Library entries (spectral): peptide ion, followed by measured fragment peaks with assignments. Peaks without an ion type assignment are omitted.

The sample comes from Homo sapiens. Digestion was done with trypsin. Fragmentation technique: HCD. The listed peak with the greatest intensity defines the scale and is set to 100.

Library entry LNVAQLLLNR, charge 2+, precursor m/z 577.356
175.119	10	y1
211.108	15	b2-NH3
228.134	100	b2
285.155	7	internal NVA
289.162	8	y2
327.204	17	b3
402.246	14	y3
515.330	18	y4
628.416	30	y5
756.474	29	y6
827.504	36	y7
Confidence in the match: secure, 99%